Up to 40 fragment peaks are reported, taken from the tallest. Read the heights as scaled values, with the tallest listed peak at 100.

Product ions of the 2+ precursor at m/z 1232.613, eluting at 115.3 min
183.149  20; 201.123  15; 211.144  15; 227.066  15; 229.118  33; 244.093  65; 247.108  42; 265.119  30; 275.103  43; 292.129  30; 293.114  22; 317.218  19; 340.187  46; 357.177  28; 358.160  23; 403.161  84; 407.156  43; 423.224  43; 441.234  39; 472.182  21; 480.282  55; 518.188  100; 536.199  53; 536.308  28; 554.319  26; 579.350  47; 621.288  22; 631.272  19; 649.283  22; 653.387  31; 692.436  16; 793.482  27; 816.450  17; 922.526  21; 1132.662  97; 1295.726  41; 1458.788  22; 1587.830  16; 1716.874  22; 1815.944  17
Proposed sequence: EYQDIVEEYYPIETIVYGIK
Posterior probability: 99%
Mods: none
Molecular formula: C116H170N22O37
Explained intensity: 88%
Bond coverage: 14 of 19
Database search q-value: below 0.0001
Precursor neutral mass: 2463.211 Da
Residues the ladder does not order: E1-Y2, Q3-D4, P11-I12, G18-K20
Fragment assignments:
183.149  20 (int PI-28); 201.123  15 (int DI-28); 211.144  15 (int PI); 227.066  15 (?); 229.118  33 (int DI); 244.093  65 (int QD); 247.108  42 (?); 265.119  30 (a2); 275.103  43 (b2-18); 292.129  30 (int YQ); 293.114  22 (b2); 317.218  19 (y3); 340.187  46 (int PIE); 357.177  28 (int QDI); 358.160  23 (int VEE); 403.161  84 (b3-18); 407.156  43 (int YQD); 423.224  43 (?); 441.234  39 (int PIET); 472.182  21 (?); 480.282  55 (y4); 518.188  100 (b4-18); 536.199  53 (b4); 536.308  28 (?); 554.319  26 (int PIETI); 579.350  47 (y5); 621.288  22 (a5); 631.272  19 (b5-18); 649.283  22 (b5); 653.387  31 (int PIETIV); 692.436  16 (y6); 793.482  27 (y7); 816.450  17 (?); 922.526  21 (y8); 1132.662  97 (y10); 1295.726  41 (y11); 1458.788  22 (y12); 1587.830  16 (y13); 1716.874  22 (y14); 1815.944  17 (y15)

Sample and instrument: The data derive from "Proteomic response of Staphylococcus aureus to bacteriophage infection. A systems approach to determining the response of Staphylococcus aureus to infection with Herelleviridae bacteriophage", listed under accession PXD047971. The material is from Staphylococcus aureus. The sample: strain: SA191REV (sequence type 239); material: cells; medium: LB. Cleavage enzyme: trypsin. For these measurements the instrument was Q Exactive HF.